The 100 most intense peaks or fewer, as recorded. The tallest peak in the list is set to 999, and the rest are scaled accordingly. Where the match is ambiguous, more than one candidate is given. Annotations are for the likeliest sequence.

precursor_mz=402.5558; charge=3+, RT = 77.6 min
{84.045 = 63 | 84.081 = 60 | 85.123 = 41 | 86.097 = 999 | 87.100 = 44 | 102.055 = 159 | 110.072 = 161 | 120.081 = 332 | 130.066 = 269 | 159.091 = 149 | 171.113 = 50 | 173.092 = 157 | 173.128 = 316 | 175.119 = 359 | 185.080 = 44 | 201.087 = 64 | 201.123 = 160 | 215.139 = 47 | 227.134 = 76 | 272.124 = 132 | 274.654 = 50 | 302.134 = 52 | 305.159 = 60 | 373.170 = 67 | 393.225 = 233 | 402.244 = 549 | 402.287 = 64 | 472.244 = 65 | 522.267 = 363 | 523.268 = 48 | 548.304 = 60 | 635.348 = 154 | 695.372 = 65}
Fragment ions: 175.119 -> y1 | 393.225 -> y3 | 522.267 -> y4 | 635.348 -> y5 | 201.123 -> b2 | 472.244 -> b5 | 305.159 -> y2-NH3 | 173.128 -> a2 | 171.113 -> int AV | 173.092 -> int TA | 201.087 -> int AE | 272.124 -> int AEA | 302.134 -> int TAE | 373.170 -> int TAEA | 84.045 -> Imm-E-H2O | 86.097 -> Imm-L/I | 102.055 -> Imm-E | 120.081 -> Imm-F | 87.100 -> Imm-L/I isotope | 523.268 -> y4 isotope
Interpretation: VTAEAVIEAFR 99%
Modified residues: none
Molecular formula: C54H88N14O17
Calculated mass: 1204.6452 Da
Precursor error: +0.3 ppm
Explained intensity: 70%
Order not shown by the fragments: V1-T2, A3-A5, A9-F10

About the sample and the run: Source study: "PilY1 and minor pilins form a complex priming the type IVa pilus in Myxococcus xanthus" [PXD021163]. The sample comes from Myxococcus xanthus DK 1622. For digestion, trypsin was used. Mass spectrometer used: Q Exactive.